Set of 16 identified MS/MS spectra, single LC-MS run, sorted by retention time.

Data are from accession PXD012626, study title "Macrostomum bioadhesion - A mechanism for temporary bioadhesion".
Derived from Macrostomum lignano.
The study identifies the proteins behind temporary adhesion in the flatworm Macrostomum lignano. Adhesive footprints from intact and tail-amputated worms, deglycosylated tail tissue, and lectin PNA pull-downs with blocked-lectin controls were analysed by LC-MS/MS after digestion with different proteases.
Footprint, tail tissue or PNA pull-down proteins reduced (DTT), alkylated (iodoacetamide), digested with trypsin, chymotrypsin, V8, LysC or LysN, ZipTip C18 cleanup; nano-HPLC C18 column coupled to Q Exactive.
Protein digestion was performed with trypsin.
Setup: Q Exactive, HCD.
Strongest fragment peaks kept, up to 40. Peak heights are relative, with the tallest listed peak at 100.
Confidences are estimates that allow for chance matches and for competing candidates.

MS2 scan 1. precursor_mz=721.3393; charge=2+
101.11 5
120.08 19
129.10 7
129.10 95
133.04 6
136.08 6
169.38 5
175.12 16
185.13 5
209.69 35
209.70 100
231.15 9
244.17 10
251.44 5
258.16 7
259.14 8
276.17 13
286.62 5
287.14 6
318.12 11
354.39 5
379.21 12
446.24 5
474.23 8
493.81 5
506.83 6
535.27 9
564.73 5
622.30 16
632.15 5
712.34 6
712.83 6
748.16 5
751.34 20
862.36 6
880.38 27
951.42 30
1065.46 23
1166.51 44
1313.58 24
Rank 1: KFTNAEESSIC(+57.02)R (confident, 99%)
Chemical formula: C59H96N18O22S
Explained intensity: 48%
Bond coverage: 9 of 11
Order taken from the database: S9-C11
Peak assignments: 1166.51 = y10 | 951.42 = y8 | 880.38 = y7 | 1313.58 = y11 | 1065.46 = y9 | 751.34 = y6 | 120.08 = imm. F | 622.30 = y5 | 175.12 = y1 | 276.17 = b2 | 318.12 = y2-NH3 | 535.27 = y4 | 259.14 = b2-NH3 | 474.23 = b4-NH3 | 258.16 = b2-H2O | 862.36 = y7-H2O | 133.04 = imm. C(cam) | 712.83 = prec-NH3 2+ | 712.34 = prec-H2O 2+ | 287.14 = int. TNA | 101.11 = a1

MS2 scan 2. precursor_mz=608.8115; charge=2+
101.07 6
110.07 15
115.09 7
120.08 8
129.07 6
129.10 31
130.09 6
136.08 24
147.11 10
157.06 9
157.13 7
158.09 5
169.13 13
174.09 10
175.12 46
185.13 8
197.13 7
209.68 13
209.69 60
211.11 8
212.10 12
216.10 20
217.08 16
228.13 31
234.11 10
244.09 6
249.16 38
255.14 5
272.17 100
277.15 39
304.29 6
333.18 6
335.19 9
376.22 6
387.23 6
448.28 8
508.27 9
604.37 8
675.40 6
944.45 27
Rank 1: NSPNEAGVLSTK (probable, 90%)
Chemical formula: C50H85N15O20
Explained intensity: 14%
Bond coverage: 6 of 11
Order taken from the database: N1-S2, P3-E5, G7-V8, S10-T11
Peak assignments: 129.10 = y1-H2O | 174.09 = a2 | 147.11 = y1 | 335.19 = y3 | 508.27 = y10 2+ | 448.28 = y4 | 604.37 = y6 | 675.40 = y7 | 130.09 = y1-NH3

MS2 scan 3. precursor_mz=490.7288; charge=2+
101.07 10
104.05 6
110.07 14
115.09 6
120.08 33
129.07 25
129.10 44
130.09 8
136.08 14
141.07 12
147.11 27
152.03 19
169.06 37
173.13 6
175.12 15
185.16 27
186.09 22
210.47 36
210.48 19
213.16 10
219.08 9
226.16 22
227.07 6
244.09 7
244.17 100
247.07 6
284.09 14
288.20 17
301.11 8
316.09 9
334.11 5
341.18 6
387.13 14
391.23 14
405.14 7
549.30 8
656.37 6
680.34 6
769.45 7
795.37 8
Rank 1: GQDMSAFPK (confident, 99%)
Chemical formula: C42H65N11O14S
Explained intensity: 61%
Bond coverage: 6 of 8
Order taken from the database: G1-Q2, S5-A6
Peak assignments: 244.17 = y2 | 129.10 = y1-H2O | 169.06 = b2-NH3 | 120.08 = imm. F | 147.11 = y1 | 226.16 = y2-H2O | 186.09 = b2 | 391.23 = y3 | 284.09 = b3-NH3 | 101.07 = imm. Q | 316.09 = int. DMS-H2O | 219.08 = int. MS | 549.30 = y5 | 301.11 = b3 | 795.37 = y7 | 130.09 = y1-NH3 | 244.09 = int. QD | 405.14 = int. DMSA | 247.07 = int. DM | 680.34 = y6 | 104.05 = imm. M | 334.11 = int. DMS

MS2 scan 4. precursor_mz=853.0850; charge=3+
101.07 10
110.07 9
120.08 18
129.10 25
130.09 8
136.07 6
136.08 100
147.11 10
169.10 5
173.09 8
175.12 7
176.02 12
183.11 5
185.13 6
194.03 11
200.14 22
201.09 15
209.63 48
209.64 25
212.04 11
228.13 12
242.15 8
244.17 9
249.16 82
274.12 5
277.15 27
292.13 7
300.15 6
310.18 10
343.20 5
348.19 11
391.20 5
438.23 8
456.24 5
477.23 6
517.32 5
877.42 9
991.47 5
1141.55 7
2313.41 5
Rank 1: YLAEVATGDERKDVIDQSEGAYK (probable, 90%)
Chemical formula: C110H173N29O41
Explained intensity: 59%
Bond coverage: 7 of 22
Order taken from the database: Y1-L2, A6-E19, G20-A21
Peak assignments: 136.08 = imm. Y | 249.16 = a2 | 277.15 = b2 | 129.10 = y1-H2O | 201.09 = int. AE | 348.19 = b3 | 147.11 = y1 | 101.07 = imm. Q | 310.18 = y2 | 173.09 = int. AT | 438.23 = y4 | 130.09 = y1-NH3 | 292.13 = int. GAY | 300.15 = int. AEV | 477.23 = b4 | 185.13 = int. LA | 343.20 = int. KDV | 991.47 = y18 2+ | 456.24 = int. VIDQ

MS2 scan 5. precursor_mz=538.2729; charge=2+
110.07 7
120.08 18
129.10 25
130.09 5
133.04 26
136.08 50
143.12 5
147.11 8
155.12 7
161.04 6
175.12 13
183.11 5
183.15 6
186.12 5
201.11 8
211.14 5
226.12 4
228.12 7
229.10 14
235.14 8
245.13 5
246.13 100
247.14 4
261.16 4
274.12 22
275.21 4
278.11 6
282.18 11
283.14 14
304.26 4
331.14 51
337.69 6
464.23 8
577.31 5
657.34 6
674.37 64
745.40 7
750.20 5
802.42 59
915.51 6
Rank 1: C(+57.02)LGAPLAMSR (confident, 99%)
Chemical formula: C44H78N14O13S2
Explained intensity: 65%
Bond coverage: 7 of 9
Source protein: VWFC domain-containing protein (BOX15_Mlig025292g3, A0A267DTH6)
Residues: 136-145
Protein's organism: Macrostomum lignano
Order taken from the database: A7-S9
Peak assignments: 246.13 = a2 | 674.37 = y6 | 802.42 = y8 | 331.14 = b3 | 133.04 = a1 | 274.12 = b2 | 175.12 = y1 | 282.18 = int. APL | 464.23 = y4 | 745.40 = y7 | 657.34 = y6-NH3 | 183.15 = int. PL-CO | 915.51 = y9 | 337.69 = y6 2+ | 211.14 = int. PL | 245.13 = y2-NH3 | 577.31 = y5 | 226.12 = int. GAP

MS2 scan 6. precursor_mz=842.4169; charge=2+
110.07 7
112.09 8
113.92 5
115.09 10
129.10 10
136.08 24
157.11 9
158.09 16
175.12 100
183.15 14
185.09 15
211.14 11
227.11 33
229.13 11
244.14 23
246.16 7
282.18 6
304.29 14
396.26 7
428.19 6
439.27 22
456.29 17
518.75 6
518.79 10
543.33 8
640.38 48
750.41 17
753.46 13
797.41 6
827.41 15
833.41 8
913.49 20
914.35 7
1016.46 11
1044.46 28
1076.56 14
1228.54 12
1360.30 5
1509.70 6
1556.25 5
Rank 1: SRGSGYYC(+57.02)LPSPLAR (confident, 99%)
Chemical formula: C73H114N22O22S
Explained intensity: 80%
Bond coverage: 9 of 14
Order taken from the database: S1-R2, G3-Y6, P12-L13
Peak assignments: 175.12 = y1 | 640.38 = y6 | 227.11 = b2-NH3 | 1044.46 = b9 | 136.08 = imm. Y | 244.14 = b2 | 439.27 = y4-NH3 | 913.49 = y8 | 456.29 = y4 | 158.09 = y1-NH3 | 185.09 = int. PS | 1076.56 = y9 | 183.15 = int. LP-CO | 753.46 = y7 | 1228.54 = b11 | 211.14 = int. LP | 229.13 = y2-NH3 | 1016.46 = a9 | 157.11 = y1-H2O | 112.09 = imm. R-NH3 | 833.41 = prec-H2O 2+ | 543.33 = y5 | 914.35 = b8-NH3 | 246.16 = y2 | 282.18 = int. PLA | 428.19 = b5-NH3

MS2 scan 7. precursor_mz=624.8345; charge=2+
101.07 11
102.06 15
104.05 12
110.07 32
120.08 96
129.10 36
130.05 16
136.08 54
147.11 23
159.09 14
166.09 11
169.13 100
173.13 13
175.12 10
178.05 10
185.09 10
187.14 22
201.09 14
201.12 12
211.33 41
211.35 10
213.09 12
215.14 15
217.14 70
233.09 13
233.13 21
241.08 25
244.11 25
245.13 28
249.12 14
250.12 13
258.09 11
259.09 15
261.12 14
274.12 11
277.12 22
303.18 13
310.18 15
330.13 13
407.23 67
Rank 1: LMLADQGIPYK (probable, 90%)
Chemical formula: C57H93N13O16S
Explained intensity: 32%
Bond coverage: 4 of 10
Order taken from the database: L1-M2, L3-I8
Peak assignments: 217.14 = a2 | 407.23 = y3 | 136.08 = imm. Y | 129.10 = y1-H2O | 245.13 = b2 | 147.11 = y1 | 310.18 = y2 | 104.05 = imm. M | 101.07 = imm. Q

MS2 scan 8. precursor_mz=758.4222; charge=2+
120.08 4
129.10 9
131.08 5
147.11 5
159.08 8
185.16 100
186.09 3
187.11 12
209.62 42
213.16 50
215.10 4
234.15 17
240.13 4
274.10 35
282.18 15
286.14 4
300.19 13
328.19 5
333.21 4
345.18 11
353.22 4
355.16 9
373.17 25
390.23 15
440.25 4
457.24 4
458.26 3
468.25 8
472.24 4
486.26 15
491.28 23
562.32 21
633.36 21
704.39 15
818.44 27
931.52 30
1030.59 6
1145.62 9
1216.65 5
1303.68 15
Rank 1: IVSADVLNAAATGVSK (confident, 99%)
Chemical formula: C65H114N18O23
Explained intensity: 89%
Bond coverage: 14 of 15
Order taken from the database: I1-V2
Peak assignments: 185.16 = a2 | 213.16 = b2 | 274.10 = int. SAD | 931.52 = y10 | 818.44 = y9 | 373.17 = int. VSAD | 491.28 = y5 | 562.32 = y6 | 633.36 = y7 | 234.15 = y2 | 390.23 = y4 | 1303.68 = y14 | 486.26 = b5 | 704.39 = y8 | 282.18 = b3-H2O | 300.19 = b3 | 187.11 = int. VS | 345.18 = int. TGVS | 1145.62 = y12 | 129.10 = y1-H2O | 468.25 = b5-H2O | 159.08 = int. SA | 1030.59 = y11 | 1216.65 = y13 | 328.19 = int. DVL | 131.08 = int. SA-CO | 147.11 = y1 | 353.22 = b4-H2O | 333.21 = y3 | 215.10 = int. DV | 286.14 = int. ADV | 186.09 = int. NA | 458.26 = a5

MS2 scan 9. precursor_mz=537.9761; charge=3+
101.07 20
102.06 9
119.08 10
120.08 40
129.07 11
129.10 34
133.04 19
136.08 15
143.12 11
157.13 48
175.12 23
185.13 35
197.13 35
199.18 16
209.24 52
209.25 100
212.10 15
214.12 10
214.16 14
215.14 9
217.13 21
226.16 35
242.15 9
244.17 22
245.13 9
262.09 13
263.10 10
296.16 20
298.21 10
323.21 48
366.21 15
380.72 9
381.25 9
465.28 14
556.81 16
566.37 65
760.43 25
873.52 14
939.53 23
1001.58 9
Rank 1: QLAAVQQLSQELKR (probable, 90%)
Chemical formula: C69H122N22O22
Explained intensity: 24%
Bond coverage: 6 of 13
Order taken from the database: Q1-L2, A3-Q6, Q10-K13
Peak assignments: 760.43 = y6 | 175.12 = y1 | 939.53 = b9 | 101.07 = a1 | 296.16 = b3-NH3 | 556.81 = y9-NH3 2+ | 366.21 = b4-H2O | 465.28 = b5-H2O | 873.52 = y7 | 214.16 = a2 | 380.72 = y6 2+ | 242.15 = b2 | 102.06 = imm. E | 1001.58 = y8

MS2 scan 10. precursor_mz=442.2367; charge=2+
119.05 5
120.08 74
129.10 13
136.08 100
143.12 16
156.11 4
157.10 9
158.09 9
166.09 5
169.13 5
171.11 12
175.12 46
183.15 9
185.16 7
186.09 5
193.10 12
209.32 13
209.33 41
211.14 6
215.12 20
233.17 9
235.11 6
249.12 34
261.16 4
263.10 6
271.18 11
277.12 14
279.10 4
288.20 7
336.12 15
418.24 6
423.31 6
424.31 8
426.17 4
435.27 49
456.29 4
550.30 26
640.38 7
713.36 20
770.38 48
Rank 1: LGYDFLR (confident, 99%)
Chemical formula: C42H62N10O11
Explained intensity: 67%
Bond coverage: 6 of 6
Order taken from the database: none
Peak assignments: 136.08 = imm. Y | 120.08 = imm. F | 435.27 = y3 | 770.38 = y6 | 175.12 = y1 | 550.30 = y4 | 713.36 = y5 | 143.12 = a2 | 336.12 = int. GYD | 171.11 = b2 | 271.18 = y2-NH3 | 158.09 = y1-NH3 | 233.17 = int. FL-CO | 288.20 = y2 | 235.11 = int. DF-CO | 418.24 = y3-NH3 | 263.10 = int. DF | 426.17 = int. YDF | 261.16 = int. FL | 279.10 = int. YD

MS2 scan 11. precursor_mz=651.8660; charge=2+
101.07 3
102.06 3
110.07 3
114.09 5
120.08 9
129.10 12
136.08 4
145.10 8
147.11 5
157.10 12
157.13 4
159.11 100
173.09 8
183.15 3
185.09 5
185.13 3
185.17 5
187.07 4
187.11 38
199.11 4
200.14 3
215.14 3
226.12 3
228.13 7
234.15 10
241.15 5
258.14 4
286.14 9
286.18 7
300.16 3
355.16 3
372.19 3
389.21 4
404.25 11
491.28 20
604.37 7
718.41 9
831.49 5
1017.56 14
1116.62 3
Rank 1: SVVGELNISGLSK (confident, 99%)
Chemical formula: C56H99N15O20
Explained intensity: 78%
Bond coverage: 9 of 12
Order taken from the database: S1-V2, G4-E5, G10-L11
Peak assignments: 159.11 = a2 | 187.11 = b2 | 491.28 = y5 | 1017.56 = y10 | 129.10 = y1-H2O | 157.10 = int. VG | 404.25 = y4 | 234.15 = y2 | 286.14 = int. VGE | 718.41 = y7 | 286.18 = b3 | 228.13 = int. LN | 604.37 = y6 | 147.11 = y1 | 831.49 = y8 | 258.14 = int. ISG | 187.07 = int. GE | 300.16 = int. GEL | 102.06 = imm. E | 1116.62 = y11 | 372.19 = int. NISG | 200.14 = int. LN-CO

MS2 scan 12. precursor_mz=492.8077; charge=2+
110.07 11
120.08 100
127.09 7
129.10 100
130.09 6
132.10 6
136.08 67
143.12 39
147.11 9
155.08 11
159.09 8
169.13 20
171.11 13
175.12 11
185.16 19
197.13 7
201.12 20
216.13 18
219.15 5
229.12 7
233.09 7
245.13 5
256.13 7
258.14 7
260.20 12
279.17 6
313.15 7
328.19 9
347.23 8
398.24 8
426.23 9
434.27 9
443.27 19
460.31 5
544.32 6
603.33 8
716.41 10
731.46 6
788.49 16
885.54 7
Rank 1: VPGTGLLSKL (confident, 99%)
Chemical formula: C45H81N11O13
Explained intensity: 17%
Bond coverage: 7 of 9
Order taken from the database: T4-L6
Peak assignments: 169.13 = a2 | 443.27 = y9 2+ | 788.49 = y8 | 260.20 = y2 | 434.27 = y9-H2O 2+ | 347.23 = y3 | 885.54 = y9 | 197.13 = b2 | 731.46 = y7 | 132.10 = y1 | 460.31 = y4

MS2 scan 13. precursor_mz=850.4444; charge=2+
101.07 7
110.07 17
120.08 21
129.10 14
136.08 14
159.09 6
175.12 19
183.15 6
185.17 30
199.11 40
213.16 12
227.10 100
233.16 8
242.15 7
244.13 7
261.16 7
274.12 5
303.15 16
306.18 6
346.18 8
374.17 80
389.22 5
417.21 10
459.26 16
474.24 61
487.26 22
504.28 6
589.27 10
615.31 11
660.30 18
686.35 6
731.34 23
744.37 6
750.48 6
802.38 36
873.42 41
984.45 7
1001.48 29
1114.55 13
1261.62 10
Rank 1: VLPEFLQAAAADGNQR (confident, 99%)
Chemical formula: C74H118N22O24
Explained intensity: 82%
Bond coverage: 11 of 15
Order taken from the database: V1-L2, P3-E4, G13-Q15
Peak assignments: 227.10 = int. PE | 374.17 = int. PEF | 474.24 = y4 | 873.42 = y9 | 199.11 = int. PE-CO | 802.38 = y8 | 185.17 = a2 | 1001.48 = y10 | 731.34 = y7 | 487.26 = int. LPEF | 120.08 = imm. F | 175.12 = y1 | 660.30 = y6 | 1114.55 = y11 | 213.16 = b2 | 615.31 = int. PEFLQ | 1261.62 = y12 | 589.27 = y5 | 233.16 = int. FL-CO | 242.15 = int. LQ | 101.07 = imm. Q | 984.45 = y10-NH3 | 261.16 = int. FL | 686.35 = int. PEFLQA | 744.37 = y14 2+ | 389.22 = int. FLQ

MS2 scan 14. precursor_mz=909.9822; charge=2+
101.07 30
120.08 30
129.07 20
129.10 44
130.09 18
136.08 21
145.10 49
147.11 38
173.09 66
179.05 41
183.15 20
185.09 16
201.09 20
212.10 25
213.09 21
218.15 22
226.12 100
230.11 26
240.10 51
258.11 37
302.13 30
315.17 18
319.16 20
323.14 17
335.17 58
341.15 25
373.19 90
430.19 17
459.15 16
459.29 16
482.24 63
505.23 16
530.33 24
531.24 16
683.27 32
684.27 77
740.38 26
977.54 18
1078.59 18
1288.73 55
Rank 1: TAEQTPLTGNYLAQLAK (confident, 99%)
Chemical formula: C80H131N21O27
Explained intensity: 36%
Bond coverage: 10 of 16
Order taken from the database: T1-A2, P6-L7, G9-L12, Q14-L15
Peak assignments: 173.09 = b2 | 1288.73 = y12 | 145.10 = a2 | 129.10 = y1-H2O | 147.11 = y1 | 302.13 = b3 | 101.07 = imm. Q | 530.33 = y5 | 218.15 = y2 | 136.08 = imm. Y | 130.09 = y1-NH3 | 1078.59 = y10 | 977.54 = y9 | 430.19 = b4 | 531.24 = b5 | 459.29 = y4

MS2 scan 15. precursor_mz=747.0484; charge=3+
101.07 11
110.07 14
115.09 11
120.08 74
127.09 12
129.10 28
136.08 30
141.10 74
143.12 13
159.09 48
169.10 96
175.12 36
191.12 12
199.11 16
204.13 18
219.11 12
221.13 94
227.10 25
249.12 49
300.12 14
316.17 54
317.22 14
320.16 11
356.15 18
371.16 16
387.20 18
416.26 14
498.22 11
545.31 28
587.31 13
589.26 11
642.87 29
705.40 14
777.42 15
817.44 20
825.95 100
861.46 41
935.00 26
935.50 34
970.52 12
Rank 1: SDPAFAPPGDLLERLDELQR (probable, 90%)
Chemical formula: C98H155N27O33
Explained intensity: 47%
Bond coverage: 9 of 19
Order taken from the database: S1-P3, P8-D10, L11-D16, L18-Q19
Peak assignments: 825.95 = y14 2+ | 120.08 = imm. F | 316.17 = int. PAF | 861.46 = y15 2+ | 175.12 = y1 | 935.50 = y16 2+ iso1 | 642.87 = y10 2+ | 545.31 = y4 | 935.00 = y16 2+ | 817.44 = y14-NH3 2+ | 387.20 = int. PAFA | 371.16 = b4 | 777.42 = y13 2+ | 416.26 = y3 | 300.12 = b3 | 970.52 = y17 2+ | 589.26 = b6 | 101.07 = imm. Q

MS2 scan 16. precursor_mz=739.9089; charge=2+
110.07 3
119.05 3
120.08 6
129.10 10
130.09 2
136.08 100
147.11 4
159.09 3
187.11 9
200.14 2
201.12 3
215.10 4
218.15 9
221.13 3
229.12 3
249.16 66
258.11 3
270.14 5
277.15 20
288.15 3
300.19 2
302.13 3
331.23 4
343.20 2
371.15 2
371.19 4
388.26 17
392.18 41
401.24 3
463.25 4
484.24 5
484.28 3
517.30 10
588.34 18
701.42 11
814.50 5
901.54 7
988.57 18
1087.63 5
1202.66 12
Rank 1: YLDVSSLIAEGLAK (confident, 99%)
Chemical formula: C67H111N15O22
Explained intensity: 92%
Bond coverage: 12 of 13
Source protein: Mitochondrial import inner membrane translocase subunit (BOX15_Mlig005589g1, A0A267GB99)
Residues: 106-119
Protein's organism: Macrostomum lignano
Order taken from the database: Y1-L2
Peak assignments: 136.08 = imm. Y | 249.16 = a2 | 392.18 = b3 | 277.15 = b2 | 988.57 = y10 | 588.34 = y6 | 388.26 = y4 | 1202.66 = y12 | 701.42 = y7 | 517.30 = y5 | 129.10 = y1-H2O | 187.11 = int. VS | 218.15 = y2 | 901.54 = y9 | 814.50 = y8 | 1087.63 = y11 | 270.14 = int. SSL-H2O | 215.10 = int. DV | 147.11 = y1 | 331.23 = y3 | 371.19 = int. IAEG | 201.12 = y2-NH3 | 229.12 = int. LD | 258.11 = int. AEG | 288.15 = int. SSL | 302.13 = int. DVS | 401.24 = int. SSLI | 130.09 = y1-NH3 | 200.14 = y2-H2O